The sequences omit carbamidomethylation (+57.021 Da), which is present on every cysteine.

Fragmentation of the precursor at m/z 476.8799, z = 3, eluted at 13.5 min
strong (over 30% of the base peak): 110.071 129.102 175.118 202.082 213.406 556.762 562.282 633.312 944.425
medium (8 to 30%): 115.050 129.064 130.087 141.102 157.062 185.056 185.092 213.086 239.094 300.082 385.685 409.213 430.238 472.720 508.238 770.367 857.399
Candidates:
1. SNDPASSHSHFSR (99%)
PTMs: none | Elemental formula: C58H85N21O22 | Theoretical neutral mass: 1427.6178 Da | Precursor mass error: +0.0 ppm | Explained intensity: 64% | Bonds covered: 9 of 12 | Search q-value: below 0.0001 | From protein: G-protein coupled receptors family 1 profile domain-containing protein (DPMN_116975, A0A9D4KP62) | Position in protein: 315-327 | Protein's organism: Dreissena polymorpha
Peak annotations: 110.071 [imm(H)]; 175.118 [y1]; 185.056 [b2-17]; 185.092 [internal DP-28]; 202.082 [b2]; 213.086 [internal DP]; 300.082 [b3-17]; 385.685 [y6(2+)]; 409.213 [y3]; 472.720 [y8(2+)]; 508.238 [y9(2+)]; 556.762 [y10(2+)]; 633.312 [y5]; 770.367 [y6]; 857.399 [y7]; 944.425 [y8]

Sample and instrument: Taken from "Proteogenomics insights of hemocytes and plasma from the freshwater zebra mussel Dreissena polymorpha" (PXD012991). Sampled organism(s): Dreissena polymorpha. enzyme=trypsin. MS used: Q Exactive.